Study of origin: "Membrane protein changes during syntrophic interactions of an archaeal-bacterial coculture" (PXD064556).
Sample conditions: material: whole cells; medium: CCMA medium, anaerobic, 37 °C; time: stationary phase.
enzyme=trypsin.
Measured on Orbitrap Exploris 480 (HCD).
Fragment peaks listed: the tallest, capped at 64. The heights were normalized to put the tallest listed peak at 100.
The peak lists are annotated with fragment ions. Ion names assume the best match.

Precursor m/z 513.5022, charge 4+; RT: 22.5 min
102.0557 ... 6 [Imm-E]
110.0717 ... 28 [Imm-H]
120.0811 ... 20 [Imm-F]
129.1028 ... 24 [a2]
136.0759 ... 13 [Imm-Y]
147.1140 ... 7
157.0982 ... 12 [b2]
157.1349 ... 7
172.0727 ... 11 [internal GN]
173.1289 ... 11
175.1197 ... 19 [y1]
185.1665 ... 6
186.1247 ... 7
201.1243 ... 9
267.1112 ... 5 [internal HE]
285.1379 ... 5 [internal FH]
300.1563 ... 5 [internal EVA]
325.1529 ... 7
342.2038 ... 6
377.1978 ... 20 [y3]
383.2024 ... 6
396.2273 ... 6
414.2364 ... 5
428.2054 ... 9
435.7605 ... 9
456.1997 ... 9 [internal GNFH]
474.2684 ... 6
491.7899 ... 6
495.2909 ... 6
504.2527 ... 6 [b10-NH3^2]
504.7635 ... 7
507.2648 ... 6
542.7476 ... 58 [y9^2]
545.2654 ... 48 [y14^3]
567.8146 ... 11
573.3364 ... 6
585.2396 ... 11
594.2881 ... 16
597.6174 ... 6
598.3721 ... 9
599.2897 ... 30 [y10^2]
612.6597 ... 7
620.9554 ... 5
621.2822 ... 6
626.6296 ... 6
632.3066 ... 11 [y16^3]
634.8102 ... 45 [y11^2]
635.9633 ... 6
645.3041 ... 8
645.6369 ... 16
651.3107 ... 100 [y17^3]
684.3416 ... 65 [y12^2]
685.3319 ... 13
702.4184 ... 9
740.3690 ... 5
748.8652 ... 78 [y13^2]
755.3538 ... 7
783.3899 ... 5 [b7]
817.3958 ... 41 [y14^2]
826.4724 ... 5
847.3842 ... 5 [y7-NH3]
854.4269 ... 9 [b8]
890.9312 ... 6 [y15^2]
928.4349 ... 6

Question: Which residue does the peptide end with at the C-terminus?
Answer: Arginine, written R.

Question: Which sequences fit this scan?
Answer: VGNFHEVALGYSREDAMR (almost certain, 99%)